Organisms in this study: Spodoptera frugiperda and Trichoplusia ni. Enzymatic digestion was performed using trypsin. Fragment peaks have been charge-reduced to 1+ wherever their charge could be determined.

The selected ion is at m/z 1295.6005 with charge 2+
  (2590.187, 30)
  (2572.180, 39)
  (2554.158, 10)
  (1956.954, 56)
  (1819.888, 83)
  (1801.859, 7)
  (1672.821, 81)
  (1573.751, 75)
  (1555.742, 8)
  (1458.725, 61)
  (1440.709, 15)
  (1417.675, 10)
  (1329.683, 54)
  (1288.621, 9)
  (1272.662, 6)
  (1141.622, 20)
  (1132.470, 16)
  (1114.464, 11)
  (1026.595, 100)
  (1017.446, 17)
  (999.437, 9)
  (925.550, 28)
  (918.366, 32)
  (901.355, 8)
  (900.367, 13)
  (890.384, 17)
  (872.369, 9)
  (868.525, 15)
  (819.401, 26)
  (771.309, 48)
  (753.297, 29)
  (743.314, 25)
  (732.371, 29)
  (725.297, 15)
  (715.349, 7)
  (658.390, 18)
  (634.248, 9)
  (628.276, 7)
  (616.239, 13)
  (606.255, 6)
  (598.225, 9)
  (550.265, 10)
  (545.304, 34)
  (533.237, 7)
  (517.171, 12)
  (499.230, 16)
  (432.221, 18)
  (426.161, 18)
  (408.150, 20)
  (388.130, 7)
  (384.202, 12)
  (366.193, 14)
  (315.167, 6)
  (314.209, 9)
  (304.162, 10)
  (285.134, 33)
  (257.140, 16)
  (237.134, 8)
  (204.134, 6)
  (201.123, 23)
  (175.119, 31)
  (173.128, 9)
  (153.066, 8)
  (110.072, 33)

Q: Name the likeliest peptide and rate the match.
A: ESGC(cam)TVHFVDEGMDTGPIILQER (99%)

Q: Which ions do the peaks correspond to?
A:
y9	1026.595
y16	1819.888
y15	1672.821
y14	1573.751
y13	1458.725
y17	1956.954
y12	1329.683
b7	771.309
y4	545.304
imm. H	110.072
int(HF)	285.134
y1	175.119
precursor	2590.187
b7-H2O	753.297
y8	925.550
a7	743.314
int(TV)	201.123
y10	1141.622
y5	658.390
y3	432.221
b9	1017.446
b10	1132.470
int(HFVD)	499.230
int(HF-CO)	257.140
b13(2+)	725.297
y7	868.525
y13-H2O	1440.709
b6-H2O	616.239
b8-H2O	900.367
int(VHF)	384.202
b5-H2O	517.171
b10-H2O	1114.464
y2	304.162
b6	634.248
int(TV-CO)	173.128
b9-H2O	999.437
int(VH)	237.134
y14-H2O	1555.742
b17-H2O(2+)	901.355
y11	1272.662
a6	606.255

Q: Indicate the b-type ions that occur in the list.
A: b6, b7, b9, b10 and b13.

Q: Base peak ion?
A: Assignment for m/z 1026.595: y9, i.e. the last 9 residues (TGPIILQER), charge 1+.

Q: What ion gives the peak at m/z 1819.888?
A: The ion y16 accounts for m/z 1819.888: the last 16 residues (FVDEGMDTGPIILQER), charge 1+.